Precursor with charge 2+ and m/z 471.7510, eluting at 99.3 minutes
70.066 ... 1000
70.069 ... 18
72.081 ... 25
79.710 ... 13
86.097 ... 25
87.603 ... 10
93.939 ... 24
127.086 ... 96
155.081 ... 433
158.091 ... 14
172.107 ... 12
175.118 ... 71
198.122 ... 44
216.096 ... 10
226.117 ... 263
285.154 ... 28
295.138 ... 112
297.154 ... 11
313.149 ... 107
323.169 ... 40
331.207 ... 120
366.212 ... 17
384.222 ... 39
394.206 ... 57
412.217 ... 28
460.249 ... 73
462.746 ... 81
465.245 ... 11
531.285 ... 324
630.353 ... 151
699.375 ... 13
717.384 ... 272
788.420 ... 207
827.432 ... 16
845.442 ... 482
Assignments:
* 70.066 = Imm-P
* 72.081 = Imm-V
* 127.086 = a2
* 155.081 = b2
* 158.091 = y1-NH3
* 175.118 = y1
* 198.122 = a3
* 216.096 = int GAS
* 226.117 = b3
* 285.154 = a4
* 295.138 = b4-H2O
* 313.149 = b4
* 331.207 = y3
* 384.222 = a5
* 394.206 = b5-H2O
* 412.217 = b5
* 460.249 = y4
* 462.746 = precursor-H2O^2+
* 465.245 = b6-H2O
* 531.285 = y5
* 630.353 = y6
* 699.375 = y7-H2O
* 717.384 = y7
* 788.420 = y8
* 827.432 = y9-H2O
* 845.442 = y9
Peptide matches:
1. PGASVAEGVR 0.99
Calculated monoisotopic mass: 941.4930 Da; Error: -5.9 ppm; Cleavages seen: 8 of 9; Observed mass: 941.487 Da; Termini: one end was not made by the enzyme; Residues the ladder does not order: G8-V9

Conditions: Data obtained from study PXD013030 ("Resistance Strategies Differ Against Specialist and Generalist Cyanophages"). Conditions of this sample: organism: Synechococcus; treatment: cyanophage infection. enzyme=trypsin. Acquisition: HCD on Q Exactive.